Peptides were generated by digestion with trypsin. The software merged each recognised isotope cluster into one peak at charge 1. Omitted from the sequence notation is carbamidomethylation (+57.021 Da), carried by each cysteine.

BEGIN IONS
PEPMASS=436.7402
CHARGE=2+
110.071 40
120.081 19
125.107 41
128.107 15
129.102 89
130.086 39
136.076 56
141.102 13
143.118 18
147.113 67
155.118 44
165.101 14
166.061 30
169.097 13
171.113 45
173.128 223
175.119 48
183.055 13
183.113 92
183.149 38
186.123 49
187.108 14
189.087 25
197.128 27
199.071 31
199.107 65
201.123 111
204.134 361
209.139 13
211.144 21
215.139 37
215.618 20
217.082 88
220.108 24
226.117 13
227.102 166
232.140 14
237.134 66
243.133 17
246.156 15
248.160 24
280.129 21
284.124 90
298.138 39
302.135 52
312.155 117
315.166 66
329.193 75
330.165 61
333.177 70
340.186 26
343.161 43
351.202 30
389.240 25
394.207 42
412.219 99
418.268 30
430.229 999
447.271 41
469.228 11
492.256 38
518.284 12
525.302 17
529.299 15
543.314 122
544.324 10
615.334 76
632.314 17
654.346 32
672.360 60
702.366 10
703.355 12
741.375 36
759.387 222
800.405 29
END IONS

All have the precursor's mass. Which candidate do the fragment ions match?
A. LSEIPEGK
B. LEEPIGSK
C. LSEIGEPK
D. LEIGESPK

It's A: LSEIPEGK.

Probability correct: 0.99
Interpreted peaks:
147.11  y_1
204.13  y_2
333.18  y_3
430.23  y_4
215.62  y_4++
543.31  y_5
672.36  y_6
759.39  y_7
201.12  b_2
330.17  b_3
129.10  y_1-H2O
130.09  y_1-NH3
186.12  y_2-H2O
187.11  y_2-NH3
315.17  y_3-H2O
412.22  y_4-H2O
525.30  y_5-H2O
654.35  y_6-H2O
741.38  y_7-H2O
183.11  b_2-H2O
312.16  b_3-H2O
173.13  a_2
183.15  int(IP-CO)
189.09  int(SE-CO)
199.07  int(SE-H2O)
199.11  int(PE-CO)
211.14  int(IP)
215.14  int(EI-CO)
217.08  int(SE)
227.10  int(PE)
243.13  int(EI)
284.12  int(PEG)
340.19  int(EIP)
469.23  int(EIPE)